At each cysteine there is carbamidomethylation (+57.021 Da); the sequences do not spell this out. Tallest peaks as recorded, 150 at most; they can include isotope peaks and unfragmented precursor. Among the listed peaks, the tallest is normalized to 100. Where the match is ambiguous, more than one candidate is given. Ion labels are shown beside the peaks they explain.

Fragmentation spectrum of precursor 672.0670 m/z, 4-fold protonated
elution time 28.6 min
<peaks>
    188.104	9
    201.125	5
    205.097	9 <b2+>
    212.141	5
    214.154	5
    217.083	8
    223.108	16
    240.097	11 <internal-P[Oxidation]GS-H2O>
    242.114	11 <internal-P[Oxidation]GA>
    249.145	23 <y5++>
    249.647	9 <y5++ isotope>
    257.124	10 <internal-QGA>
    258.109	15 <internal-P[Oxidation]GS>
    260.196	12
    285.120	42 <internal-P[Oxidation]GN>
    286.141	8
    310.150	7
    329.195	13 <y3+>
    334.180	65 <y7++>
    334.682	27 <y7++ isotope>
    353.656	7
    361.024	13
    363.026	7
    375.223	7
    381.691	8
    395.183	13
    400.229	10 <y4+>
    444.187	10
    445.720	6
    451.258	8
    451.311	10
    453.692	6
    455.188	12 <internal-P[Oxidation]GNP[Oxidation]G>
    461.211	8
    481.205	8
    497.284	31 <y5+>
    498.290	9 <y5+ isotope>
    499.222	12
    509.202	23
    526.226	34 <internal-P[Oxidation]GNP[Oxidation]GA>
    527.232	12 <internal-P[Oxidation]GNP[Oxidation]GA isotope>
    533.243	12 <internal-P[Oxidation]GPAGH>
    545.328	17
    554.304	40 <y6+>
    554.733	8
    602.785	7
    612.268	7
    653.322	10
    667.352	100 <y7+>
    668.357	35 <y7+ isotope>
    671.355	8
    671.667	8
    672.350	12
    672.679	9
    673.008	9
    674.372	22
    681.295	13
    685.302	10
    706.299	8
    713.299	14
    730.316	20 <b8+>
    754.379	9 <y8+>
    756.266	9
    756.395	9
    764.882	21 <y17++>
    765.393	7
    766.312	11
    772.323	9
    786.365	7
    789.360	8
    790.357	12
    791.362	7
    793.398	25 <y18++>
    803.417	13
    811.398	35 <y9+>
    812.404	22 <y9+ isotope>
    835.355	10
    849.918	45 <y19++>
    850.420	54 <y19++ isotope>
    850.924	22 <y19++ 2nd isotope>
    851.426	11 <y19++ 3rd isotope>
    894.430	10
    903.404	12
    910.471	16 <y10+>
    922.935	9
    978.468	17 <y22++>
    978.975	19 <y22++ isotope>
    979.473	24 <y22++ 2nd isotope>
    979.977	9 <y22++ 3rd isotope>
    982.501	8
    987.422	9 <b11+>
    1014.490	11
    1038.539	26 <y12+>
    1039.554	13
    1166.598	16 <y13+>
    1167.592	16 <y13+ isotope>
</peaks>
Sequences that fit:
  GFP[Oxidation]GNP[Oxidation]GAP[Oxidation]GSP[Oxidation]GPAGHQGAVGSP[Oxidation]GPAGPR	70%
Precursor neutral mass: 2684.239 Da

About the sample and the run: The biological material was derived from Sus scrofa domesticus. Sample conditions: material: decellularized heart extracellular matrix hydrogel. Proteins were proteolysed with trypsin. Fragmentation was carried out by HCD, with Q Exactive HF as the instrument.